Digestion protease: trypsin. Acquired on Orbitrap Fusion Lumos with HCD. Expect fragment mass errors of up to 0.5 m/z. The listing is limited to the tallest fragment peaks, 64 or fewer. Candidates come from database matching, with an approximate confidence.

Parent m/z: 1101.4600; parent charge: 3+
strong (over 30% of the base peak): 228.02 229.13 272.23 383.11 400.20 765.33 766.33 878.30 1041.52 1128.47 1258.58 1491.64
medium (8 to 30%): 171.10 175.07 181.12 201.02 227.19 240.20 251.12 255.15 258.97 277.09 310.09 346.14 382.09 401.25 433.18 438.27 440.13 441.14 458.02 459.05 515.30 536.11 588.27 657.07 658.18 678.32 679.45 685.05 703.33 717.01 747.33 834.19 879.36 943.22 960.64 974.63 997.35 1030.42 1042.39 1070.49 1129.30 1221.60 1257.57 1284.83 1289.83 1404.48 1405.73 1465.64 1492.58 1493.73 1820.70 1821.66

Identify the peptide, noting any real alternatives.
1) VEETDMEDEFEQPTMSFESYLSYDQPR (98%)

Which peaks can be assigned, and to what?
175.07 [y1] | 272.23 [y2] | 400.20 [y3] | 515.30 [y4] | 678.32 [y5] | 765.33 [y6] | 383.11 [y6++] | 878.30 [y7] | 1041.52 [y8] | 1128.47 [y9] | 1257.57 [y10] | 1404.48 [y11] | 1491.64 [y12] | 1820.70 [y15] | 229.13 [b2] | 459.05 [b4] | 834.19 [b7] | 255.15 [y2-NH3] | 747.33 [y6-H2O] | 1030.42 [y17-H2O++] | 201.02 [a2 or y3++] | 401.25 [y3 isotope] | 766.33 [y6 isotope] | 879.36 [y7 isotope] | 1042.39 [y8 isotope] | 1129.30 [y9 isotope] | 1492.58 [y12 isotope] | 1821.66 [y15 isotope]

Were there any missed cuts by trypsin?
It has none.